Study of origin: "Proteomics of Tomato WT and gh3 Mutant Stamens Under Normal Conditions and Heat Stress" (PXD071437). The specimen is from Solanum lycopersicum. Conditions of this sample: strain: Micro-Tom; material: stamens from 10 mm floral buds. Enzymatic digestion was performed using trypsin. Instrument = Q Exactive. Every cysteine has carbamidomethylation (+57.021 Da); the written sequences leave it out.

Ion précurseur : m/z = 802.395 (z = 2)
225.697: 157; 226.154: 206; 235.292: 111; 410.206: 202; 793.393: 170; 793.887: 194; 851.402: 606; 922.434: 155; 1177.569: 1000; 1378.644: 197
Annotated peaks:
851.402	y8
922.434	y9
1177.569	y12
1378.644	y14
226.154	b2
410.206	b4-NH3
793.393	precursor-H2O(2+)
793.887	precursor-NH3(2+)
Interpretation: KPSNPASAPAYGSNSR
Chance of being right: 0.90
Modified residues: none; Calculated mass: 1602.7750 Da; Cleavages seen: 4 of 15; Protein: RRM domain-containing protein (LOC101265253, A0A3Q7HCW0); Taxon: Solanum lycopersicum; Neutral mass: 1602.775 Da; Order not fixed by the main ion series: K1-P2, S3-N4, P5-S7, P9-R16